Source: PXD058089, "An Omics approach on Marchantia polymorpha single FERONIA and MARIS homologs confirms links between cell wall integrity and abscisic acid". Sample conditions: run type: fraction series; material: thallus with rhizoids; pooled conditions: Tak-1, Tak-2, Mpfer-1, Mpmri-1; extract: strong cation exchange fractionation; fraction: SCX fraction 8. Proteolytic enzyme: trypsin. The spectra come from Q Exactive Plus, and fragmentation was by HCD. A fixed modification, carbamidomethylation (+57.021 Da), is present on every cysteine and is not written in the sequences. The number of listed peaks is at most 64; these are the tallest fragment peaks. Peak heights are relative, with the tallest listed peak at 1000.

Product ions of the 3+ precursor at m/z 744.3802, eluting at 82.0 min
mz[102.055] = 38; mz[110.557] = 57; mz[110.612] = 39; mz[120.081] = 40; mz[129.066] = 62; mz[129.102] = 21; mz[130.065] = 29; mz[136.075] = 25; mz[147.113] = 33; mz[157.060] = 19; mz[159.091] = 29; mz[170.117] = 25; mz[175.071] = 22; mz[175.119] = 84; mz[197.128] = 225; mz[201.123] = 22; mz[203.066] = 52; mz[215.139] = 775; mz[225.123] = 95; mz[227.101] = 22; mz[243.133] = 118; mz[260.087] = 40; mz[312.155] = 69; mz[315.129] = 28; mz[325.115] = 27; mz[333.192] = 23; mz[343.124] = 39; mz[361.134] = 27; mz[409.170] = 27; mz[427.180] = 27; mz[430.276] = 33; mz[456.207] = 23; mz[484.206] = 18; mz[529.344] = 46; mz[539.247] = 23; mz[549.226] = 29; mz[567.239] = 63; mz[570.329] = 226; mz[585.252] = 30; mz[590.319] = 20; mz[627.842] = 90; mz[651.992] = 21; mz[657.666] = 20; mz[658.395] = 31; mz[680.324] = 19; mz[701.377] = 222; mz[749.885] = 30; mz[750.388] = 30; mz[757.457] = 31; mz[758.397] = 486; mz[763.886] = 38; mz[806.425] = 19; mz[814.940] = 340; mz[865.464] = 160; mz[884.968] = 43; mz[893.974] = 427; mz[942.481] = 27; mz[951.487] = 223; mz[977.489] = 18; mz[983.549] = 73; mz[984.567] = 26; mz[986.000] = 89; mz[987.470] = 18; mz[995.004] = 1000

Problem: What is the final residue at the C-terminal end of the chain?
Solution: R, that is, arginine.

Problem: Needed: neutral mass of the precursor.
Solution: Applying (m/z − 1.00728) × 3 yields 2230.119 Da.

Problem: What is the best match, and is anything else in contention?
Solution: EISDGTLNFDRPEVEVAALR
Reliability: near certain, 99%
Runners-up: n/a

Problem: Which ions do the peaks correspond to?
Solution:
102.055,a_1
120.081,immonium F
175.071,int(SD-CO)
175.119,y_1
201.123,int(IS)
203.066,int(SD)
215.139,a_2
225.123,b_2-H2O
227.101,int(PE)
243.133,b_2
260.087,int(SDG)
312.155,b_3-H2O
361.134,int(SDGT)
427.180,b_4-H2O
430.276,y_4
484.206,b_5-H2O
529.344,y_5
570.329,y_10++
585.252,b_6-H2O
627.842,y_11++
701.377,y_12++
749.885,y_13-NH3++
750.388,y_13-NH3++ isotope
757.457,y_7
758.397,y_13++
806.425,y_14-NH3++
814.940,y_14++
865.464,y_15++
884.968,y_16-H2O++
893.974,y_16++
942.481,y_17-H2O++
951.487,y_17++
983.549,y_9
986.000,y_18-H2O++
995.004,y_18++

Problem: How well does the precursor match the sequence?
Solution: By calculation the m/z is 744.3816, which means an error of -1.9 ppm.

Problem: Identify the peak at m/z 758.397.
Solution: The peak at m/z 758.397 is y_13++: the last 13 residues (NFDRPEVEVAALR), charge 2+.

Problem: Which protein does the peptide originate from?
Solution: Dymeclin (AXG93_786s1000, A0A176WKD3), residues 1201 to 1220.